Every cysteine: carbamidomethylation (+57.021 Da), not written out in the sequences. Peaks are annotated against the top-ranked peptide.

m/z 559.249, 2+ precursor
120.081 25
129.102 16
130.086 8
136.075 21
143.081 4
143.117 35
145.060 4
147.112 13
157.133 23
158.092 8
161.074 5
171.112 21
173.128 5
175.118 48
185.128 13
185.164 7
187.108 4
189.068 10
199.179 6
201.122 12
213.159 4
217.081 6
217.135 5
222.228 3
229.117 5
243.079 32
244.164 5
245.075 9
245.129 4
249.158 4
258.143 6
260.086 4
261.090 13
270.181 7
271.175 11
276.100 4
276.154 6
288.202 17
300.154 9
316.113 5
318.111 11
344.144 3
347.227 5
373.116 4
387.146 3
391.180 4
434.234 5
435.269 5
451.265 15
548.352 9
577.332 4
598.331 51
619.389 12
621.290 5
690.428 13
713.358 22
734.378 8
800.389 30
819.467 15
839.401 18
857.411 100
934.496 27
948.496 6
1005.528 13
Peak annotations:
y1 +R 175.118
y2 +L 288.202
y3 +Y 451.265
y4 +F 598.331
y5 +D 713.358
y6 +S 800.389
y7 +G 857.411
b2 +[Acetyl]-SM 261.090
b3 +G 318.111
y1-NH3 158.092
y2-NH3 271.175
y3-NH3 434.234
y7-H2O 839.401
b2-H2O 243.079
internal GS 145.060
internal MG-CO 161.074
internal MG 189.068
internal GSD 260.086
internal MGS 276.100
imm. F 120.081
imm. Y 136.075
ID: [Acetyl]-SMGSDFYLR 99%
Mods: acetylation on the N-terminus
Chemical formula: C49H72N12O16S
Monoisotopic mass: 1116.4910 Da
Share of listed intensity explained: 54%
Bond coverage: 7 of 8
From protein: Mago homolog B, exon junction complex core component (Magohb, A0A023T778)
Precursor neutral mass: 1116.483 Da
Further peaks fit a co-eluting peptide: LADEAALFLR (2+), giving b2 185.128, b3 300.154, y3 435.269, y4 548.352, y5 619.389, y6 690.428, y7 819.467, y8 934.496, y9 1005.528

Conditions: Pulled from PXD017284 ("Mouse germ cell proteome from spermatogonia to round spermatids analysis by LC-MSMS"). Biological source: Mus musculus. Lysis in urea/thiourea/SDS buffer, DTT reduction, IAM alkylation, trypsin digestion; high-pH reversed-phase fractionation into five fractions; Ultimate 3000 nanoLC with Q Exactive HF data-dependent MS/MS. Sample details: material: male germ cells; fraction: fraction 2. Protease used: trypsin. Peptides were fragmented with HCD and the spectra were recorded on Q Exactive HF.